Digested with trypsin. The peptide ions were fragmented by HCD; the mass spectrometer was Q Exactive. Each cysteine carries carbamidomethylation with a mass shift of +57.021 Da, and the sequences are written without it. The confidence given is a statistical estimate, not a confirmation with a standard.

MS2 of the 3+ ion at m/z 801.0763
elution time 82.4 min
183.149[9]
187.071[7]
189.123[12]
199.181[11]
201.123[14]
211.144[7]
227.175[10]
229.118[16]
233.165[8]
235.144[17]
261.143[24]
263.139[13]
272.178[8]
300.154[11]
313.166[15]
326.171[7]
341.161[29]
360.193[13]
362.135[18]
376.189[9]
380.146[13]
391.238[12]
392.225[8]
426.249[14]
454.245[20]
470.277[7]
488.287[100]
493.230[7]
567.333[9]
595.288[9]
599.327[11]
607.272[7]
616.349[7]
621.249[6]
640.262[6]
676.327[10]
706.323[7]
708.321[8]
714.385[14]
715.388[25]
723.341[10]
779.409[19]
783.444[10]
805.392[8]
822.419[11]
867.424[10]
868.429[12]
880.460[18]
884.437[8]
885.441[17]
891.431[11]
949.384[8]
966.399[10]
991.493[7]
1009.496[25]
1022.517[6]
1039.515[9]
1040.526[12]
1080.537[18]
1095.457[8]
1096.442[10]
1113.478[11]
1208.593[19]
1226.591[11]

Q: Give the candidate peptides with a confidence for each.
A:
* YVFNAQVSLADLAETYQPPFK, near certain, 99%

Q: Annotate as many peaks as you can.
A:
m/z 488.287: y4
m/z 1009.496: y8
m/z 779.409: y6
m/z 1208.593: b11
m/z 880.460: y7
m/z 1080.537: y9
m/z 235.144: a2
m/z 263.139: b2
m/z 391.238: y3
m/z 891.431: b8-H2O
m/z 822.419: b7
m/z 599.327: y5-NH3
m/z 300.154: internal-LAD
m/z 723.341: b6
m/z 595.288: b5
m/z 805.392: b7-NH3
m/z 616.349: y5
m/z 706.323: b6-NH3
m/z 991.493: y8-H2O
m/z 470.277: y4-H2O
m/z 1022.517: b9

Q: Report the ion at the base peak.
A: m/z 488.287 is due to y4, that is, the last 4 residues (PPFK), charge 1+.

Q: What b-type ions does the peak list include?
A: b2, b5, b6, b7, b9 and b11.

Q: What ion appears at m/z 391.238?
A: For m/z 391.238, the assignment is y3: the last 3 residues (PFK), charge 1+.

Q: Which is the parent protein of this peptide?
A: Probable beta-D-xylosidase 7 (BXL7, Q9SGZ5, Arabidopsis thaliana), residues 225 to 245; it is shared, with other genes numbering 2.